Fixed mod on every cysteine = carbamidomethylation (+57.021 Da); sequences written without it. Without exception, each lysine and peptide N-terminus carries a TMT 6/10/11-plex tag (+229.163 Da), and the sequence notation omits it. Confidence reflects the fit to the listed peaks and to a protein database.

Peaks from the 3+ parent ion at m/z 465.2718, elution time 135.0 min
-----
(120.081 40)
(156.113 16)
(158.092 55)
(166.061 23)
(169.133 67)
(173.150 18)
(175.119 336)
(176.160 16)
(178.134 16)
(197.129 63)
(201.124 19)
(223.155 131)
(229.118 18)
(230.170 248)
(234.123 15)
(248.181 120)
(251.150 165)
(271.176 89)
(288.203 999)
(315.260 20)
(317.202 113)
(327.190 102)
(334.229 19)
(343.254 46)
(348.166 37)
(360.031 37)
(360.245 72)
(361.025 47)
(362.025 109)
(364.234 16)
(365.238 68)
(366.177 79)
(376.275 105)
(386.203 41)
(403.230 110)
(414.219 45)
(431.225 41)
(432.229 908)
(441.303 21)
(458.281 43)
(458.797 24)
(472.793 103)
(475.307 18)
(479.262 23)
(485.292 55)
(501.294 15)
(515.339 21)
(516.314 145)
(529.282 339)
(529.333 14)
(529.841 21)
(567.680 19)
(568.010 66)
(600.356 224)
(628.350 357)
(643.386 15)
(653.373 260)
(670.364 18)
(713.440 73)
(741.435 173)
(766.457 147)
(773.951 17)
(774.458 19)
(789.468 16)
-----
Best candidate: SDPVLHIDLR
Assignment confidence: 0.99
Theoretical neutral mass: 1392.7928 Da | Error: +0.5 ppm | Explained intensity: 80% | Backbone bonds with an ion: 9 of 9 | Organism: Homo sapiens
What each peak is: 288.203 = y2+; 432.229 = b2+; 628.350 = b4+; 529.282 = b3+; 175.119 = y1+; 653.373 = y5+; 230.170 = whole tag; 600.356 = a4+; 741.435 = b5+; 251.150 = int(LH); 766.457 = y6+; 516.314 = y4+; 223.155 = int(LH-CO); 317.202 = b1+; 403.230 = y3+; 327.190 = y5++; 271.176 = y2-NH3+; 366.177 = int(HID); 713.440 = a5+; 169.133 = int(PV-CO); 197.129 = int(PV); 158.092 = y1-NH3+; 414.219 = b2-H2O+; 386.203 = y3-NH3+; 479.262 = int(LHID); 201.124 = int(ID-CO); 229.118 = int(ID); 364.234 = int(LHI)

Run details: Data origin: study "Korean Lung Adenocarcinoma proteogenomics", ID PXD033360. The sample derives from Homo sapiens. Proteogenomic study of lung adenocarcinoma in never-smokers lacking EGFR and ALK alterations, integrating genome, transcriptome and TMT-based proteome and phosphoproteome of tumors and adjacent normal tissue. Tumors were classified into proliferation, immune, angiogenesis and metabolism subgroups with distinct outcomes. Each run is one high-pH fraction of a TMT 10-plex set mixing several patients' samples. Experimental condition: material: lung tissue; clinical group: never-smoker lung adenocarcinoma without EGFR or ALK alteration; extract: tryptic peptides, high-pH reversed-phase fraction, global proteome; fraction: 10. Protease used: trypsin. Acquisition: HCD on Q Exactive.